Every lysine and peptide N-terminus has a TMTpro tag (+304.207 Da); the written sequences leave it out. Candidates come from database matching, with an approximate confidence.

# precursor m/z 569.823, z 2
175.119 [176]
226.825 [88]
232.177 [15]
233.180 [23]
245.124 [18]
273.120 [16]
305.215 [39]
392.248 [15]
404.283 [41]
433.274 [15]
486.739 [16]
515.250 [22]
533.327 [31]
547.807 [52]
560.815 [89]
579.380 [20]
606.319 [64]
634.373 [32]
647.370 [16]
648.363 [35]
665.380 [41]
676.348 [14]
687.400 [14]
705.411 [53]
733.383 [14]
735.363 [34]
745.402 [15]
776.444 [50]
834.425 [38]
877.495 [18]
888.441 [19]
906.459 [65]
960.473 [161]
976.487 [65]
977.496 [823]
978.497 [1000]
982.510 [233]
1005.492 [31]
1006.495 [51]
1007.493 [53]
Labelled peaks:
- 175.12: y1
- 245.12: y2-NH3
- 305.22: whole tag
- 404.28: b1
- 533.33: b2
- 560.82: p-H2O++
- 606.32: y6
- 634.37: b3
- 687.40: b4-H2O
- 705.41: b4
- 735.36: y7
- 776.44: b5
- 877.50: b6
Rank 1: VETAATSR [secure, 99%]
Modifications: only the fixed ones
Molecular formula: C41[13C]7H84N12[15N]2O17
Calculated mass: 1137.6314 Da
Measured neutral mass: 1137.631 Da
Residues whose order the peaks leave open: none

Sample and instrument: Proteins were digested with trypsin. Run on Orbitrap Fusion Lumos.